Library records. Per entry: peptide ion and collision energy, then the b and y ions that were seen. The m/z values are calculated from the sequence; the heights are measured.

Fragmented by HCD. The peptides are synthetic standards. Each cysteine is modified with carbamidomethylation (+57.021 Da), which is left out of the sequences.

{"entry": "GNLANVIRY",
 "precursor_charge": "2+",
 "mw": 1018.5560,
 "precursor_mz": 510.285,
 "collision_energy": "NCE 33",
 "mz": [172.0717, 182.0812, 285.1557, 338.1823, 356.1928, 451.2664, 550.3348, 569.3042, 664.3777, 735.4148, 838.4894, 848.4988],
 "intensity": [63, 10, 29, 19, 3, 33, 23, 1, 97, 100, 1, 25],
 "ann": ["b2", "y1", "b3", "y2", "b4", "y3", "y4", "b6", "y5", "y6", "b8", "y7"]}

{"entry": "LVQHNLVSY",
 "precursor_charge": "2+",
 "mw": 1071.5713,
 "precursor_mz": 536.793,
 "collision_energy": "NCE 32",
 "mz": [182.0812, 213.1598, 269.1132, 296.6637, 341.2183, 353.2057, 446.2560, 478.2773, 592.3202, 705.4042, 804.4727, 891.5047],
 "intensity": [100, 5, 90, 4, 3, 10, 5, 13, 54, 80, 31, 7],
 "ann": ["y1", "b2", "y2", "b5^2+", "b3", "b6^2+", "b8^2+", "b4", "b5", "b6", "b7", "b8"]}

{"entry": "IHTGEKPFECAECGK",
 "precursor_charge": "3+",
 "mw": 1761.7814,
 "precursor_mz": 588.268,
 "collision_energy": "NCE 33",
 "mz": [147.1128, 204.1343, 251.1503, 352.1979, 362.6413, 364.1649, 493.2075, 538.2620, 549.2231, 564.2446, 613.2706, 635.7979, 666.3569, 677.7919, 700.3192, 706.3027, 724.2753, 756.8265, 825.3560, 853.3179, 1000.3863, 1097.4391, 1225.5341],
 "intensity": [9, 15, 100, 10, 2, 31, 9, 3, 18, 14, 16, 2, 3, 1, 1, 13, 24, 54, 4, 18, 10, 58, 2],
 "ann": ["y1", "y2", "b2", "b3", "y6^2+", "y3", "y4", "b5", "y9^2+", "y5", "y10^2+", "b11^2+", "b6", "y11^2+", "b12^2+", "y12^2+", "y6", "y13^2+", "y14^2+", "y7", "y8", "y9", "y10"]}

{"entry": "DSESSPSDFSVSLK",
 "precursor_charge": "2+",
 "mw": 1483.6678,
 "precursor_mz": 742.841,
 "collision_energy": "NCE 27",
 "mz": [147.1128, 203.0663, 260.1969, 332.1089, 347.2289, 419.1409, 446.2973, 490.2584, 506.1729, 533.3293, 533.7744, 641.8117, 680.3978, 795.4247, 882.4567, 979.5095, 1066.5415, 1153.5735, 1282.6161],
 "intensity": [4, 12, 2, 17, 13, 9, 3, 18, 5, 7, 6, 1, 6, 4, 6, 100, 26, 28, 2],
 "ann": ["y1", "b2", "y2", "b3", "y3", "b4", "y4", "y9^2+", "b5", "y5", "y10^2+", "y12^2+", "y6", "y7", "y8", "y9", "y10", "y11", "y12"]}

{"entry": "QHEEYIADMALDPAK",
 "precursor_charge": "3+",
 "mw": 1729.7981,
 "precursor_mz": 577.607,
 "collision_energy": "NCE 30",
 "mz": [147.1128, 218.1499, 266.1248, 307.6790, 315.2027, 373.1993, 395.1674, 400.6823, 430.2296, 436.2009, 493.7143, 524.2100, 543.3137, 614.3508, 687.2733, 745.3913, 800.3574, 860.4182, 871.3945, 931.4553, 986.4214, 1117.4619],
 "intensity": [24, 5, 7, 2, 100, 12, 3, 3, 23, 4, 7, 15, 50, 91, 80, 29, 43, 47, 8, 33, 26, 3],
 "ann": ["y1", "y2", "b2", "y6^2+", "y3", "y7^2+", "b3", "b6^2+", "y4", "b7^2+", "b8^2+", "b4", "y5", "y6", "b5", "y7", "b6", "y8", "b7", "y9", "b8", "b9"]}

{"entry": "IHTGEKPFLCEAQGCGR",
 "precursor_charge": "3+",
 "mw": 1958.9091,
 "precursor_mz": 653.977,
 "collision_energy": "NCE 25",
 "mz": [251.1503, 352.1979, 449.1925, 455.7427, 469.1844, 512.2847, 577.2511, 592.3000, 647.7870, 656.8214, 692.3399, 711.8345, 756.3692, 777.3308, 804.8665, 855.3903, 937.3615, 1050.4456, 1294.5667],
 "intensity": [57, 9, 10, 2, 3, 5, 10, 3, 5, 5, 5, 5, 3, 9, 17, 100, 9, 3, 7],
 "ann": ["b2", "b3", "y4", "b8^2+", "y8^2+", "b9^2+", "y5", "b10^2+", "y11^2+", "b11^2+", "b12^2+", "y12^2+", "b13^2+", "y7", "y14^2+", "y15^2+", "y8", "y9", "y11"]}

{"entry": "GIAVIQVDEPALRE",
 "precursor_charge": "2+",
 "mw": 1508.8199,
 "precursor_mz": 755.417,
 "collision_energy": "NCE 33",
 "mz": [171.1128, 242.1499, 304.1616, 341.2183, 417.2456, 454.3024, 582.3610, 585.3355, 714.3781, 829.4050, 928.4734, 1056.5320, 1169.6161, 1268.6844, 1339.7216],
 "intensity": [29, 100, 5, 47, 2, 5, 2, 24, 17, 19, 17, 25, 22, 3, 2],
 "ann": ["b2", "b3", "y2", "b4", "y3", "b5", "b6", "y5", "y6", "y7", "y8", "y9", "y10", "y11", "y12"]}

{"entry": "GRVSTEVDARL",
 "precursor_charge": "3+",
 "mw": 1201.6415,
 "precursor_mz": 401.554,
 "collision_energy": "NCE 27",
 "mz": [132.1019, 214.1299, 287.1714, 288.2030, 313.1983, 315.6639, 359.2401, 400.2303, 402.2165, 474.2671, 501.2780, 573.3355, 630.3206, 702.3781, 729.3890],
 "intensity": [9, 5, 6, 4, 5, 1, 45, 9, 4, 100, 22, 44, 80, 7, 2],
 "ann": ["y1", "b2", "y5^2+", "y2", "b3", "b6^2+", "y3", "b4", "y7^2+", "y4", "b5", "y5", "b6", "y6", "b7"]}

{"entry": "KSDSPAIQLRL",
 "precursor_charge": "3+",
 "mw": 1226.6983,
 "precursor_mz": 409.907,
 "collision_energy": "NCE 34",
 "mz": [132.1019, 216.1343, 258.1266, 265.1765, 288.2030, 321.7185, 331.1612, 401.2871, 418.1932, 515.2460, 529.3456, 586.2831, 642.4297, 699.3672, 713.4669],
 "intensity": [17, 2, 3, 2, 21, 2, 5, 43, 43, 3, 100, 53, 26, 4, 5],
 "ann": ["y1", "b2", "b5^2+", "y4^2+", "y2", "y5^2+", "b3", "y3", "b4", "b5", "y4", "b6", "y5", "b7", "y6"]}

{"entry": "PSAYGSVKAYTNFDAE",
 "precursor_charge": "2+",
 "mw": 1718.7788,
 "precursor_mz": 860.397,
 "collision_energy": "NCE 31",
 "mz": [148.0604, 185.0921, 219.0975, 256.1292, 419.1925, 476.2140, 481.1929, 563.2460, 620.3038, 662.3144, 693.8381, 696.2835, 751.3515, 790.4094, 859.3469, 861.4465, 1024.5098, 1058.4789, 1125.5575, 1157.5474, 1239.6005, 1244.5793, 1301.6008, 1386.6688, 1464.6642, 1501.6958, 1535.7013, 1622.7333],
 "intensity": [61, 67, 56, 100, 33, 13, 10, 18, 13, 31, 9, 5, 45, 12, 4, 61, 24, 14, 15, 7, 13, 5, 20, 7, 8, 7, 6, 5],
 "ann": ["y1", "b2", "y2", "b3", "b4", "b5", "y4", "b6", "b12^2+", "b7", "b13^2+", "y6", "b14^2+", "b8", "y7", "b9", "b10", "y9", "b11", "y10", "b12", "y11", "y12", "b13", "y13", "b14", "y14", "y15"]}

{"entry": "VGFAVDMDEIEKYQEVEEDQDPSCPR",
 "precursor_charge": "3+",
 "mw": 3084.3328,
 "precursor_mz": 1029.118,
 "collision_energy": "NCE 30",
 "mz": [157.0972, 175.1190, 272.1717, 304.1656, 375.2027, 432.2024, 474.2711, 519.2344, 589.2980, 616.2872, 731.3141, 859.3727, 877.9008, 940.4100, 964.4081, 974.3996, 1004.9313, 1103.4423, 1125.9946, 1183.5081, 1232.4849, 1249.0283, 1306.5417, 1331.5532, 1356.0760, 1391.5946, 1460.5958, 1588.6544, 1751.7178],
 "intensity": [1, 7, 15, 19, 28, 2, 7, 2, 3, 100, 12, 13, 4, 7, 2, 16, 2, 12, 2, 2, 21, 6, 10, 10, 6, 2, 9, 5, 2],
 "ann": ["b2", "y1", "y2", "b3", "b4", "y3", "b5", "y4", "b6", "y5", "y6", "y7", "b15^2+", "y15^2+", "b9", "y8", "y16^2+", "y9", "y18^2+", "y19^2+", "y10", "y20^2+", "y21^2+", "y11", "y22^2+", "y23^2+", "y12", "y13", "y14"]}